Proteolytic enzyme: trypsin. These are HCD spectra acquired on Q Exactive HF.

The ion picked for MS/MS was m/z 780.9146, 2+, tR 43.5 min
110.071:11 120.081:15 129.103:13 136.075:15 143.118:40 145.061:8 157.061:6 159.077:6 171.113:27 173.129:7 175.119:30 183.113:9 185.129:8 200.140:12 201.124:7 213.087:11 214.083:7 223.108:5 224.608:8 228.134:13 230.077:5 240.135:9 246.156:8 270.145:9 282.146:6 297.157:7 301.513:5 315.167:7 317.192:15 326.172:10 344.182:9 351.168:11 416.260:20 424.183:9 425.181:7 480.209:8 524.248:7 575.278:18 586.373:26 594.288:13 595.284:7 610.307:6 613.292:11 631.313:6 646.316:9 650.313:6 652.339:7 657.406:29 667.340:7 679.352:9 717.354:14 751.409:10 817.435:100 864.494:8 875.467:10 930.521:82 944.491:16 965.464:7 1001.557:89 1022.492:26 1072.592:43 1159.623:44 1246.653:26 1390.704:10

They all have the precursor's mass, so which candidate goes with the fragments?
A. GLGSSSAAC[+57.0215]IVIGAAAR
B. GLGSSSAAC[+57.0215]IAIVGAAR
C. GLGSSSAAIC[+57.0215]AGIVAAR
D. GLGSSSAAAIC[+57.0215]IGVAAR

C, peptide GLGSSSAAIC[+57.0215]AGIVAAR. Matched ions (b and y): 15 for A, 16 for B, 18 for C and 16 for D.

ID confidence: 99%
Assigned peaks:
143.118	a2
145.061	int(GS)
159.077	int(SA)
171.113	b2
175.119	y1
185.129	int(AI)
200.140	a3
228.134	b3
246.156	y2
297.157	b4-H2O
315.167	b4
317.192	y3
416.260	y4
586.373	y6
613.292	b8-H2O
631.313	b8
657.406	y7
667.340	y14 2+
817.435	y8
930.521	y9
1001.557	y10
1072.592	y11
1159.623	y12
1246.653	y13
1390.704	y15